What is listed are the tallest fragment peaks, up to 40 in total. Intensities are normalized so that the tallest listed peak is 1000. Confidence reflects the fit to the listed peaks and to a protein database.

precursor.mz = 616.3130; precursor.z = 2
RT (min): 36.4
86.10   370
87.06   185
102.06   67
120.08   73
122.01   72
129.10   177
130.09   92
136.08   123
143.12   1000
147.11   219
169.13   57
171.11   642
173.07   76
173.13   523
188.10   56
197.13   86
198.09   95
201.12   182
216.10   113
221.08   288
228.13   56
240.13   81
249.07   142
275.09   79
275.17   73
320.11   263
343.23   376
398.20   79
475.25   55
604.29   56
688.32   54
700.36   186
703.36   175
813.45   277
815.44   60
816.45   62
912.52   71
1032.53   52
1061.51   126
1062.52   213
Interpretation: AVC(mmts)VLNNEPVK (0.99)
Calculated mass: 1230.6101 Da
Intensity explained: 67%
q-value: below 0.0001
Precursor neutral mass: 1230.611 Da
Marked peaks:
86.10  imm. L/I
87.06  imm. N
102.06  imm. E
129.10  y1-H2O+
130.09  y1-NH3+
143.12  a2+
147.11  y1+
169.13  internal PV-CO
171.11  b2+
197.13  internal PV
221.08  internal VC(mmts)-CO
228.13  internal LN
249.07  internal VC(mmts)
320.11  b3+
343.23  y3+
700.36  y6+
813.45  y7+
912.52  y8+
1061.51  y9+

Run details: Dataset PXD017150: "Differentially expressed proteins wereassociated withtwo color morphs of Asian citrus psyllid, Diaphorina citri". The sample was sourced from Diaphorina citri. Enzymatic digestion was performed using trypsin. Data were collected on Q Exactive.